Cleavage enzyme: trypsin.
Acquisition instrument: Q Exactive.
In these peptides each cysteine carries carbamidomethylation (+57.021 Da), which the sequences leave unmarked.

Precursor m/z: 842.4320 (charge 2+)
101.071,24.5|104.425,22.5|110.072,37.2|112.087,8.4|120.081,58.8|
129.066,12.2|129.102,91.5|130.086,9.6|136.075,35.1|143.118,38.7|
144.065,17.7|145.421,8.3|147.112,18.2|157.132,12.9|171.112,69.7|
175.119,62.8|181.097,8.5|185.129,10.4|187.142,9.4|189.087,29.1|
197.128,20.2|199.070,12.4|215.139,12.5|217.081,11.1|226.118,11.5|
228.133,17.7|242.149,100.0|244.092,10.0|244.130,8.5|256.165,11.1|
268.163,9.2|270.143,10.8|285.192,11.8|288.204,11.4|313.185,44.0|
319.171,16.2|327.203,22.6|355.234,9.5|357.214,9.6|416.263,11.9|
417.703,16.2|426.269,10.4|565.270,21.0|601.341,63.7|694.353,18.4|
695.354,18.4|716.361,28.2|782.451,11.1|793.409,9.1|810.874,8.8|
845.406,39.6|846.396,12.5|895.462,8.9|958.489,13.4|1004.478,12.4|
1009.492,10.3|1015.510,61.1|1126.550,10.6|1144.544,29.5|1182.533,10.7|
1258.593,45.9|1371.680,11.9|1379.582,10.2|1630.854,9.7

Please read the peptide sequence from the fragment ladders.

With m/z 842.4320 and charge 2+, the precursor has a neutral mass of 1682.849 Da.

y-ion ladder, read starting at the C-terminus, from H2O plus a proton (19.018):
y1 175.119: +156.101 = R
y2 288.204: +113.085 = L/I
y3 416.263: +128.059 = Q
y5 601.341: +185.078 = perhaps A + N, or G + Q (order unknown)
y6 716.361: +115.020 = D
y7 845.406: +129.045 = E
y8 958.489: +113.083 = L/I
y9 1015.510: +57.021 = G
y10 1144.544: +129.034 = E
y11 1258.593: +114.049 = N
y12 1371.680: +113.087 = L/I
Step from the last y ion to MH+: 312.18 = residues not identified by this step

In the b series, reading runs from the N-terminus and begins at a proton (1.007):
b2 171.112: +170.105 = perhaps A + V, or G + L/I (order unknown)
b3 242.149: +71.037 = A
b4 313.185: +71.036 = A
b5 426.269: +113.084 = L/I

Together the steps give (170.105 Da)AALNEGLED(185.078 Da)QLR, with each open stretch written as its mass. Each L may be isoleucine.

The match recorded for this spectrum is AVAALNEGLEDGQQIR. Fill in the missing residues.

AV accounts for the 170.105 gap (calc. 170.106).
GQ accounts for the 185.078 gap (calc. 185.080).
Whole peptide: calculated 1682.859 Da, measured 1682.849.

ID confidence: very likely, 90%
Fragment ions: 101.071 is imm. Q, 112.087 is imm. R-NH3, 143.118 is a2, 157.132 is internal-AL-CO, 171.112 is b2, 175.119 is y1, 185.129 is internal-AL, 228.133 is internal-LN, 242.149 is b3, 244.092 is internal-NE, 256.165 is internal-AAL, 285.192 is a4, 288.204 is y2, 313.185 is b4, 355.234 is internal-VAAL, 416.263 is y3, 426.269 is b5, 601.341 is y5, 716.361 is y6, 845.406 is y7, 958.489 is y8, 1015.510 is y9, 1126.550 is y10-H2O, 1144.544 is y10, 1258.593 is y11, 1371.680 is y12